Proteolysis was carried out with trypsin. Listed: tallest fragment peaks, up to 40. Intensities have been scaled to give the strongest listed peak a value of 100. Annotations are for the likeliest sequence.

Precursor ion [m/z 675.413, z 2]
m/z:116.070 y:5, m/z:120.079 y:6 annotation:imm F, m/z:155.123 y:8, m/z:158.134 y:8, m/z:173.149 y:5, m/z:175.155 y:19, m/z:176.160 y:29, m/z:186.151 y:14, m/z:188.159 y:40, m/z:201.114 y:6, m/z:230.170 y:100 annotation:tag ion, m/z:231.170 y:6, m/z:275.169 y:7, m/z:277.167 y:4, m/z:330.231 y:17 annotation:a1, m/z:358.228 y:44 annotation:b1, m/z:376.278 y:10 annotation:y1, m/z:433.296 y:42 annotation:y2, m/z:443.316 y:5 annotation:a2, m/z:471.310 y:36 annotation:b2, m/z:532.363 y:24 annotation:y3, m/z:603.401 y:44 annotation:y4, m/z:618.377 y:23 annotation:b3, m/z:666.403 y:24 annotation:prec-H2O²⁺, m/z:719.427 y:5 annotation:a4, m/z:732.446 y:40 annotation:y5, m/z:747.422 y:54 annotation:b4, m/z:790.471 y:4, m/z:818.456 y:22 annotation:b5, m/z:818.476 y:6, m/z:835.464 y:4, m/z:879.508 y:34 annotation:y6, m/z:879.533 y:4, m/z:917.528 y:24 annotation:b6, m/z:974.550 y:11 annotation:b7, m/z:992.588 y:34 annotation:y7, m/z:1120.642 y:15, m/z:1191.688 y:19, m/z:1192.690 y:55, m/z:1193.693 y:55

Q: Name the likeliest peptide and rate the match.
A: [TMT6plex]-QLFEAVGK[TMT6plex], almost certain

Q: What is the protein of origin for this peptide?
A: Pyrroline-5-carboxylate reductase (HaLaN_28282, A0A6A0AAB9, Haematococcus lacustris), residues 150 to 157; number of other genes with the same peptide: 1.

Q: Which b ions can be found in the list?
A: b1, b2, b3, b4, b5, b6 and b7.

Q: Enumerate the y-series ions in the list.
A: y1, y2, y3, y4, y5, y6 and y7.

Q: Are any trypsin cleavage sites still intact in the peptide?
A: No.